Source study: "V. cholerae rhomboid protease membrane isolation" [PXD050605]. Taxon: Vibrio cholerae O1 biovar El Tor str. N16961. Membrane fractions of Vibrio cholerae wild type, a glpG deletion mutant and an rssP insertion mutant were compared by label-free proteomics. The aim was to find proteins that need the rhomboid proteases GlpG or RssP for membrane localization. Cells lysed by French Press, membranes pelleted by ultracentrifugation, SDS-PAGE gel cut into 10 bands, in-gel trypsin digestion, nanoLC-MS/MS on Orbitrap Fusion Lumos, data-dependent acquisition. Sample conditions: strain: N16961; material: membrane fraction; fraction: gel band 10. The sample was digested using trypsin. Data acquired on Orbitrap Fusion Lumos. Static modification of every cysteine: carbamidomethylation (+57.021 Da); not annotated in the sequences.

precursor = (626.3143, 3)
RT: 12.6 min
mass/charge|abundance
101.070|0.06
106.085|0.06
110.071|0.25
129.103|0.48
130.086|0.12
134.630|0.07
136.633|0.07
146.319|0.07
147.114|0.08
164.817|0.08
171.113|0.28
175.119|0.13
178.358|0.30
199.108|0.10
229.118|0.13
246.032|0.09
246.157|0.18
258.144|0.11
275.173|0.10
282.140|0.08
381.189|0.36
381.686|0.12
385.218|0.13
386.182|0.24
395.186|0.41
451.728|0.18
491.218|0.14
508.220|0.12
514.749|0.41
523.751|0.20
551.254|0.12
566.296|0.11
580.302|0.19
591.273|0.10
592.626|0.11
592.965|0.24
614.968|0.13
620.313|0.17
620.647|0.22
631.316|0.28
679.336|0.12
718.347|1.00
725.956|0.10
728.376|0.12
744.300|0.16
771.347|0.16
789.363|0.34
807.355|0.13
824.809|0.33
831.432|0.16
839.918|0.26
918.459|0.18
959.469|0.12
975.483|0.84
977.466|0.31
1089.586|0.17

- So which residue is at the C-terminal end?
  The residue is lysine (K).

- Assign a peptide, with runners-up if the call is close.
    TPSHQTHIGSLSGGNQQK (prob. 99%)

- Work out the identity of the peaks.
  * 101.070 = Imm-Q
* 110.071 = Imm-H
* 129.103 = y1-H2O
* 130.086 = y1-NH3
* 147.114 = y1
* 171.113 = a2
* 199.108 = b2
* 258.144 = a3
* 275.173 = y2
* 385.218 = y3-H2O
* 386.182 = b7-H2O^2
* 395.186 = b7^2
* 451.728 = b8^2
* 514.749 = b10-H2O^2
* 523.751 = b10^2
* 551.254 = b5
* 580.302 = b11^2
* 620.313 = precursor-H2O^3
* 620.647 = precursor-H2O^3 M+1
* 631.316 = y6
* 718.347 = y7
* 771.347 = b7-H2O
* 789.363 = b7
* 831.432 = y8
* 839.918 = y16^2
* 918.459 = y9
* 959.469 = b9
* 975.483 = y10

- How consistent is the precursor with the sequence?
  The mass error is +1.2 ppm, as the calculated m/z is 626.3135.

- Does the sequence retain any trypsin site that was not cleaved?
  It has none.

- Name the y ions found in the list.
  y1, y2, y6, y7, y8, y9, y10 and y16.

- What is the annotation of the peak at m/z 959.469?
  m/z 959.469: b9, the first 9 residues (TPSHQTHIG), charge 1+.